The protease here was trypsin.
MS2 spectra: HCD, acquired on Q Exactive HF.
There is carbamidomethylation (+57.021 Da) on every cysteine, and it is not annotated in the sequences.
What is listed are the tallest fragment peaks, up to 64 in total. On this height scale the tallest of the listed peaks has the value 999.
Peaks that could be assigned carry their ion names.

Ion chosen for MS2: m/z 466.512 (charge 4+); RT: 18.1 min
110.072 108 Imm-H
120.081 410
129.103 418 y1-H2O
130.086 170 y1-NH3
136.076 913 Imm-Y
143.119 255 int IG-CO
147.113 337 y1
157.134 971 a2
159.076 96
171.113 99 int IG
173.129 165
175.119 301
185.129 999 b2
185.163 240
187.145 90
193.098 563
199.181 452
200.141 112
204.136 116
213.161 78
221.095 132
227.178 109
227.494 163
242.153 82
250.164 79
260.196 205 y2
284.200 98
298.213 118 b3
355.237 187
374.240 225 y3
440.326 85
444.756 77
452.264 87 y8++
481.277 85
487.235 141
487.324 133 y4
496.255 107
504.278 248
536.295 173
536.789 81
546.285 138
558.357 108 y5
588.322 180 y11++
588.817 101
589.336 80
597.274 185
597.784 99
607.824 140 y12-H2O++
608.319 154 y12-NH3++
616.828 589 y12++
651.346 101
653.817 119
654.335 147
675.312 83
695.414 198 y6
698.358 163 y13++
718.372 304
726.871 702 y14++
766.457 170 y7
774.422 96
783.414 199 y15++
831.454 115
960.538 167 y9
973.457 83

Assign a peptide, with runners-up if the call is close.
IAIIGYGSQGHAHALNLK
Posterior probability: 0.99
Other contenders: none found

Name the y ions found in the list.
y1, y2, y3, y4, y5, y6, y7, y8, y9, y11, y12, y13, y14 and y15.

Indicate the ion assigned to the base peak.
m/z 185.129: b2, the first 2 residues (IA), charge 1+.

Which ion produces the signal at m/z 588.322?
You are looking at y11++ at m/z 588.322, which corresponds to the last 11 residues (SQGHAHALNLK), charge 2+.